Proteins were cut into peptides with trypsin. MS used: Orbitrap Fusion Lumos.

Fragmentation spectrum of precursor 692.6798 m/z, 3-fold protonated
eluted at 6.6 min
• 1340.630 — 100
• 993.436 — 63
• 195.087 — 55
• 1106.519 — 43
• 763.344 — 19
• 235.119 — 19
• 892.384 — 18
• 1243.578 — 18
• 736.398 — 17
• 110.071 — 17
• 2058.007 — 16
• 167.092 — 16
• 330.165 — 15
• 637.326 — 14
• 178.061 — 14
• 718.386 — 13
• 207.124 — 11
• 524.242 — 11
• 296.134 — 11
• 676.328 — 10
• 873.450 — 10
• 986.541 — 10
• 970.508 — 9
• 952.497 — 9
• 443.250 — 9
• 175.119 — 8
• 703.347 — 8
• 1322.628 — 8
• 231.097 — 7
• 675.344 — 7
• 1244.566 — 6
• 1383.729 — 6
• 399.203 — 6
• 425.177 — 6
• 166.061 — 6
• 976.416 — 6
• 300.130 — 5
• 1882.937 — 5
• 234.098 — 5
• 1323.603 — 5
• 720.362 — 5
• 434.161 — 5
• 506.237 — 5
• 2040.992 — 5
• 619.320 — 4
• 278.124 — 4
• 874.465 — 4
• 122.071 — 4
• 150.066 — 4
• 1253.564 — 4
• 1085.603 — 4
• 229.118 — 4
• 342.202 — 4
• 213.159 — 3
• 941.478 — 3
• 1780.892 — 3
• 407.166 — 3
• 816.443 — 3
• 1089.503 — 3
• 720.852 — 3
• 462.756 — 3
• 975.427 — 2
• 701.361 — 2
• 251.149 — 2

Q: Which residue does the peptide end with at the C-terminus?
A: Arginine (R).

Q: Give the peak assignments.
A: 175.119 y1 +R, 399.203 y3 +SH, 763.344 y6 +SYN, 892.384 y7 +E, 993.436 y8 +T, 1106.519 y9 +L, 1243.578 y10 +H, 1340.630 y11 +P, 720.362 y12++ +V, 1780.892 y15 +EVI, 941.478 y16++ +T, 195.087 b2 +GH, 296.134 b3 +T, 425.177 b4 +E, 524.242 b5 +V, 637.326 b6 +I, 736.398 b7 +V, 970.508 b9 +PH, 975.427 y8-H2O, 976.416 y8-NH3, 1089.503 y9-NH3, 1322.628 y11-H2O, 1323.603 y11-NH3, 278.124 b3-H2O, 407.166 b4-H2O, 506.237 b5-H2O, 619.320 b6-H2O, 718.386 b7-H2O, 952.497 b9-H2O, 167.092 a2, 207.124 int PH-CO, 213.159 int VI, 229.118 int EV, 231.097 int TE, 235.119 int PH, 251.149 int HL, 330.165 int TEV, 342.202 int EVI, 443.250 int TEVI, 110.071 imm H

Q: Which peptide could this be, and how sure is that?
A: GHTEVIVPHLTESYNSHR (99%)

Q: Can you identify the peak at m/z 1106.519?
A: m/z 1106.519 = y9; the last 9 residues (LTESYNSHR), charge 1+.

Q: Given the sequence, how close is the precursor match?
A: Theory gives m/z 692.6801; the error is then -0.4 ppm.